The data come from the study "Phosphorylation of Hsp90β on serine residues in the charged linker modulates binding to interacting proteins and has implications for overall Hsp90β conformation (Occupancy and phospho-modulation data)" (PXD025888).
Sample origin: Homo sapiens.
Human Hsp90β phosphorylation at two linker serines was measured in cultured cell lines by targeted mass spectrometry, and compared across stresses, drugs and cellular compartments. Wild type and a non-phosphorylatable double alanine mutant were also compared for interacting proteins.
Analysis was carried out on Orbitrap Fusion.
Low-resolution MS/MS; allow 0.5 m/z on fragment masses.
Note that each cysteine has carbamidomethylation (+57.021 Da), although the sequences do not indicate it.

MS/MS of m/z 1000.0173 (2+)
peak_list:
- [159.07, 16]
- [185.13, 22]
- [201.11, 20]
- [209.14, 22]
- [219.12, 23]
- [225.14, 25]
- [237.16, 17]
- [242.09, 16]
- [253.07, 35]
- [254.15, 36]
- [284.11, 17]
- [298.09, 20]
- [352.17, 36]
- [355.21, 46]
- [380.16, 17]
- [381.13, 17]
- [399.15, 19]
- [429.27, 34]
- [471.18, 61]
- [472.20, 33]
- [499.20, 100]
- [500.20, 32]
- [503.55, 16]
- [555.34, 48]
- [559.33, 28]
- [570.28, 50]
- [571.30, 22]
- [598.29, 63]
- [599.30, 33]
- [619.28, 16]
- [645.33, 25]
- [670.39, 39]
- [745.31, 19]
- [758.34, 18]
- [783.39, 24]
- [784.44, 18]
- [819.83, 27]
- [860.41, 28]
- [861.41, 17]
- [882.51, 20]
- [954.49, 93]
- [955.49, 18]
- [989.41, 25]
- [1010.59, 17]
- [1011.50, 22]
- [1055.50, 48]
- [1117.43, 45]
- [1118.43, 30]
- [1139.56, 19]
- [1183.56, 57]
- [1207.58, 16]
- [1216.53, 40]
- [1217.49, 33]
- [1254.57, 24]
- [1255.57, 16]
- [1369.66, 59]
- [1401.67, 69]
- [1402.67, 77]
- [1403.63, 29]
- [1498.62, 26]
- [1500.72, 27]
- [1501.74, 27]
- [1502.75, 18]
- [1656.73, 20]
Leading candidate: FVDHVFDEQVIDSLTVK(+8.01)
ID confidence: confident
Theoretical neutral mass: 1998.0190 Da | Error: +0.5 ppm | Explained intensity: 52% | Backbone bonds with an ion: 11 of 16
Assignments: 499.20 b4 | 1401.67 y12 | 598.29 b5 | 471.18 a4 | 570.28 y10++ or a5 | 555.34 y5 | 355.21 y3 | 1117.43 b9 | 1216.53 b10 | 670.39 y6 | 254.15 y2 | 599.30 b5 M+1 | 1217.49 b10 M+1 | 500.20 b4 M+1 | 1118.43 b9 M+1 | 559.33 b9++ | 860.41 b7 | 1500.72 y13 | 1501.74 y13 M+1 | 989.41 b8 | 1254.57 y11 | 783.39 y7 | 219.12 a2 | 882.51 y8 | 745.31 b6 | 1139.56 y10 | 237.16 y2-NH3 | 861.41 b7 M+1 | 1010.59 y9 | 1255.57 y11 M+1